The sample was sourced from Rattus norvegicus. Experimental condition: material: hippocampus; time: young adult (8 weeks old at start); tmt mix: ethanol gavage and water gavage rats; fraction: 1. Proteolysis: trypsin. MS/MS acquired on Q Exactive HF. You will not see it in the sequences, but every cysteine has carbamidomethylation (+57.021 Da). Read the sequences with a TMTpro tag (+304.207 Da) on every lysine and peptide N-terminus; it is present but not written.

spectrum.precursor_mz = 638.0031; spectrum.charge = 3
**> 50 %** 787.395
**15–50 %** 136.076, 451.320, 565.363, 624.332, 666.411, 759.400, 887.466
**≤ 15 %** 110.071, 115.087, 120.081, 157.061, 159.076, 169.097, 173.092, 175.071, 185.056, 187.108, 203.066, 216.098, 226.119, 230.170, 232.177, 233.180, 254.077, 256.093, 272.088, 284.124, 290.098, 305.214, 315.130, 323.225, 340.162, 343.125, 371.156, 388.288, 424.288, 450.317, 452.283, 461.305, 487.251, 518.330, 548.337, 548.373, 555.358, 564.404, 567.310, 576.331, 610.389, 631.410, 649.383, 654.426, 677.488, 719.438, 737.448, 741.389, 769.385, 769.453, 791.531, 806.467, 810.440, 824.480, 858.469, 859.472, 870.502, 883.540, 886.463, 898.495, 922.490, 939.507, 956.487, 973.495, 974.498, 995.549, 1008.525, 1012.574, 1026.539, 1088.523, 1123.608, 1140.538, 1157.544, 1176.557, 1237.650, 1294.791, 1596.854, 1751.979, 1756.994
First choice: FDGYVSDSATNK
Posterior probability: 0.99
Competing matches: none in contention
Modifications: only the fixed ones
Formula: C72[13C]14H132N16[15N]4O28
Monoisotopic mass: 1910.9871 Da
Source protein: Long-chain fatty acid transport protein 1 (Slc27a1, P97849)
Protein positions: 463-474
Organism: Rattus norvegicus
Fragment matches: 451.320 y1; 565.363 y2; 666.411 y3; 737.448 y4; 824.480 y5; 939.507 y6; 1026.539 y7; 452.283 b1; 567.310 b2; 624.332 b3; 787.395 b4; 886.463 b5; 973.495 b6; 1088.523 b7; 548.337 y2-NH3; 649.383 y3-NH3; 719.438 y4-H2O; 806.467 y5-H2O; 1008.525 y7-H2O; 769.385 b4-H2O; 1157.544 b8-H2O; 424.288 a1; 759.400 a4; 858.469 a5; 159.076 internal SA; 169.097 internal VS-H2O; 173.092 internal AT; 175.071 internal SD-CO; 185.056 internal SD-H2O; 187.108 internal VS; 203.066 internal SD; 216.098 internal TN; 272.088 internal SDS-H2O; 290.098 internal SDS; 120.081 immonium F; 136.076 immonium Y; 305.214 cleaved tag; 887.466 b5 isotope